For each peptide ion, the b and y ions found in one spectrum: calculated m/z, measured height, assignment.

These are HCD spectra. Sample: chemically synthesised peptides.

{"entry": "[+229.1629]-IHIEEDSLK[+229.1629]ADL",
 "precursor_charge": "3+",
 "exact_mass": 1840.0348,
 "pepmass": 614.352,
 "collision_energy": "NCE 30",
 "mz": [132.102, 240.660, 247.129, 297.202, 343.254, 361.724, 426.245, 480.313, 483.758, 527.274, 593.397, 675.424, 722.440, 762.445, 788.508, 851.482, 855.477, 875.540, 966.509, 990.567, 1053.541, 1119.609, 1248.652],
 "intensity": [13, 13, 13, 17, 17, 73, 50, 97, 100, 73, 23, 67, 20, 27, 20, 7, 13, 27, 33, 23, 10, 27, 10],
 "label": ["y1", "b2^2", "y2", "b3^2", "b1", "b4^2", "b5^2", "b2", "b6^2", "b7^2", "b3", "y4", "b4", "b9^2", "y5", "b5", "b11^2", "y6", "b6", "y7", "b7", "y8", "y9"]}

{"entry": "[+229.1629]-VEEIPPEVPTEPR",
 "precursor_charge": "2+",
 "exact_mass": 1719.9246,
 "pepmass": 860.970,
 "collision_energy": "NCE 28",
 "mz": [272.172, 329.239, 458.281, 511.269, 587.324, 599.315, 698.383, 700.408, 797.461, 827.426, 924.479, 1021.531, 1023.556, 1122.624, 1134.615, 1263.658, 1392.701, 1449.767],
 "intensity": [61, 21, 15, 3, 54, 12, 33, 100, 5, 1, 6, 81, 16, 12, 10, 7, 10, 8],
 "label": ["y2", "b1", "b2", "y9^2", "b3", "y5", "y6", "b4", "b5", "y7", "y8", "y9", "b7", "b8", "y10", "y11", "y12", "b11"]}

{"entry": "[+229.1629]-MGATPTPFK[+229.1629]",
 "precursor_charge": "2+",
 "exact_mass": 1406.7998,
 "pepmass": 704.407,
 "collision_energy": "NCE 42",
 "mz": [361.211, 376.276, 418.232, 489.269, 523.344, 590.317, 620.397, 687.370, 721.445, 788.417, 818.497, 919.545, 990.582, 1032.539, 1047.604],
 "intensity": [30, 57, 38, 65, 11, 51, 100, 2, 11, 14, 28, 4, 1, 2, 4],
 "label": ["b1", "y1", "b2", "b3", "y2", "b4", "y3", "b5", "y4", "b6", "y5", "y6", "y7", "b8", "y8"]}

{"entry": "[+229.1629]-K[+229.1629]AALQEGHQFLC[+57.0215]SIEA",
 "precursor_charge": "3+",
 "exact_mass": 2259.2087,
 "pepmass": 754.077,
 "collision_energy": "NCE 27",
 "mz": [219.098, 332.182, 365.255, 419.214, 421.797, 550.347, 578.858, 579.244, 647.388, 711.417, 784.951, 841.493, 921.508, 965.024, 1021.567],
 "intensity": [21, 7, 3, 3, 10, 17, 10, 17, 66, 100, 97, 93, 45, 41, 21],
 "label": ["y2", "y3", "b3^2", "y4", "b4^2", "b6^2", "b7^2", "y5", "b8^2", "b9^2", "b10^2", "b11^2", "b12^2", "b13^2", "b14^2"]}

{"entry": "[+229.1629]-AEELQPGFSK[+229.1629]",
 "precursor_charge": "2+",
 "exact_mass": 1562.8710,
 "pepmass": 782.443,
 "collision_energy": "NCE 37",
 "mz": [301.207, 376.276, 430.250, 463.308, 559.292, 610.376, 667.398, 672.377, 764.450, 800.435, 892.509, 897.488, 954.509, 1005.593, 1101.578, 1134.636, 1188.610, 1263.678],
 "intensity": [19, 16, 28, 20, 73, 8, 11, 44, 100, 51, 6, 1, 4, 5, 3, 2, 2, 3],
 "label": ["b1", "y1", "b2", "y2", "b3", "y3", "y4", "b4", "y5", "b5", "y6", "b6", "b7", "y7", "b8", "y8", "b9", "y9"]}

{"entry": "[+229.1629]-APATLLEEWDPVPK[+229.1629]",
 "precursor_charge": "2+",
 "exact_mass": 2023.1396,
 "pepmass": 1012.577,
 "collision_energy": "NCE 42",
 "mz": [301.207, 376.276, 398.260, 469.297, 473.328, 570.345, 572.397, 669.450, 683.429, 796.513, 925.556, 1054.598, 1355.704],
 "intensity": [37, 13, 4, 8, 100, 13, 2, 10, 10, 5, 4, 3, 1],
 "label": ["b1", "y1", "b2", "b3", "y2", "b4", "y3", "y4", "b5", "b6", "b7", "b8", "b10"]}

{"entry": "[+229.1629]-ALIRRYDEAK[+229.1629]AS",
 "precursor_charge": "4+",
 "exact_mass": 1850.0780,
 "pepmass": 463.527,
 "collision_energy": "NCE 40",
 "mz": [106.050, 177.087, 280.531, 301.207, 342.242, 373.228, 414.291, 416.242, 420.292, 439.921, 527.375, 534.345, 559.338, 584.812, 605.382, 623.859, 659.377, 734.425, 1317.748],
 "intensity": [10, 7, 6, 10, 4, 100, 18, 12, 4, 3, 5, 14, 21, 2, 10, 6, 15, 18, 2],
 "label": ["y1", "y2", "b5^3", "b1", "b4^2", "b7^3", "b2", "b8^3", "b5^2", "b9^3", "b3", "y3", "b7^2", "y8^2", "y4", "b8^2", "b9^2", "y5", "b9"]}

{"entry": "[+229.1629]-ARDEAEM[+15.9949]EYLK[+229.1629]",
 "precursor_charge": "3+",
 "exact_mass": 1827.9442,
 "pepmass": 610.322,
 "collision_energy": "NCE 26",
 "mz": [229.158, 245.184, 286.671, 301.207, 326.715, 351.193, 376.276, 386.711, 451.232, 464.754, 489.360, 524.750, 572.335, 652.423, 670.803, 727.345, 781.466, 901.458, 928.501, 1128.581],
 "intensity": [4, 3, 91, 2, 5, 39, 84, 9, 100, 10, 86, 39, 4, 54, 53, 25, 20, 6, 14, 4],
 "label": ["b2^2", "y2^2", "b3^2", "b1", "y3^2", "b4^2", "y1", "b5^2", "b6^2", "y5^2", "y2", "b7^2", "b3", "y3", "b9^2", "b10^2", "y4", "b6", "y5", "y7"]}